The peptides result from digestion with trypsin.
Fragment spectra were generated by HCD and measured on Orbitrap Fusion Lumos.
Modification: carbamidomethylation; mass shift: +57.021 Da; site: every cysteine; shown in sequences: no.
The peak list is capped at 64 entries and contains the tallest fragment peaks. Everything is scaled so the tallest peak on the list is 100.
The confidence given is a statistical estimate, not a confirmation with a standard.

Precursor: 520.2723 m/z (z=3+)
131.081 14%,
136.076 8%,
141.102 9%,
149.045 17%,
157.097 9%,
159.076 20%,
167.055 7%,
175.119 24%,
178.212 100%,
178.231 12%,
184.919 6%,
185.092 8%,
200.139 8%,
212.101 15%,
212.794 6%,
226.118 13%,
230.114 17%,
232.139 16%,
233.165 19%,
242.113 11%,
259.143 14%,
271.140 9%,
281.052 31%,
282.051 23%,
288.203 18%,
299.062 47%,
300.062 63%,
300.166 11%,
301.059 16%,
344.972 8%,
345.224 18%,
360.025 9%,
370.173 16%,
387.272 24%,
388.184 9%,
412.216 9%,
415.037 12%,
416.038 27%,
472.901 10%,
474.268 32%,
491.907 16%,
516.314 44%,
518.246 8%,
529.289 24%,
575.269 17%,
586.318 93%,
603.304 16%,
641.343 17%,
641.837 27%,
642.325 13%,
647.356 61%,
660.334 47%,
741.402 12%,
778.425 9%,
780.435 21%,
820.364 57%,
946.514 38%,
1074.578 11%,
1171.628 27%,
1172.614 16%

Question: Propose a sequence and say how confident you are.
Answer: TGTQPQGK(+114.04)MEVLR
Probability correct: 0.99

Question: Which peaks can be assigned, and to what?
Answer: a2 at 131.081; b2 at 159.076; y1 at 175.119; b3-H2O at 242.113; y2 at 288.203; b4-H2O at 370.173; y3 at 387.272; b4 at 388.184; y4 at 516.314; y9^2+ at 586.318; y10-H2O^2+ at 641.343; y10-NH3^2+ at 641.837; y5 at 647.356; y7 at 946.514; y8 at 1074.578; y9 at 1171.628